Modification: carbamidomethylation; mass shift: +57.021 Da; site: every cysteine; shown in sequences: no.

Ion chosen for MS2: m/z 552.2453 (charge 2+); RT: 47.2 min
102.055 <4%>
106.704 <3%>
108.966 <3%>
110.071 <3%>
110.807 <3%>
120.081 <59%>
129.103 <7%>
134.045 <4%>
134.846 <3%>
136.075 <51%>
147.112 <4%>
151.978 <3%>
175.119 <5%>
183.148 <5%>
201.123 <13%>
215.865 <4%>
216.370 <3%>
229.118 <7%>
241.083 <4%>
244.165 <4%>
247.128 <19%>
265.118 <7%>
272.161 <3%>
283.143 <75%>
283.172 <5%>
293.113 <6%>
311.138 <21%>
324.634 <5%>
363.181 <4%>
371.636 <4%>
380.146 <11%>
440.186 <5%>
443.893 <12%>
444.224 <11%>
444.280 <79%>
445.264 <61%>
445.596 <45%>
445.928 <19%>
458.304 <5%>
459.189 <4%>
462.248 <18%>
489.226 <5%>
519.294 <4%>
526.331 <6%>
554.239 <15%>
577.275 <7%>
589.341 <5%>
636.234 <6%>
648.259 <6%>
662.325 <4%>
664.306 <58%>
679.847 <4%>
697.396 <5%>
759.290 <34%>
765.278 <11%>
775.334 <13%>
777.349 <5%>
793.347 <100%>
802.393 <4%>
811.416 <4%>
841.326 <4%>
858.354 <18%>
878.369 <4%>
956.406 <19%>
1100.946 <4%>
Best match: FYESDVMGR
Conf.: 99%
Modified residues: none
Theoretical neutral mass: 1102.4753 Da
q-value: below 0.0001
Source protein: Alpha-2-macroglobulin (A2M, P01023)
Protein positions: 707-715
Species: Homo sapiens
Order taken from the database: M7-G8
Interpreted peaks: 102.055: imm(E); 120.081: imm(F); 136.075: imm(Y); 175.119: y1; 265.118: internal YE-CO; 283.143: a2; 293.113: internal YE; 311.138: b2; 363.181: y3; 380.146: internal YES; 440.186: b3; 462.248: y4; 577.275: y5; 664.306: y6; 775.334: y7-H2O; 793.347: y7; 956.406: y8

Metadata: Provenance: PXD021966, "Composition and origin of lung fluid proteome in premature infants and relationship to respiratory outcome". Origin (species): Homo sapiens. The sample: material: tracheal aspirate; clinical group: intubated premature infant with lung injury. The peptides come from proteins digested with trypsin. The instrument was Q Exactive, and the fragmentation method was HCD.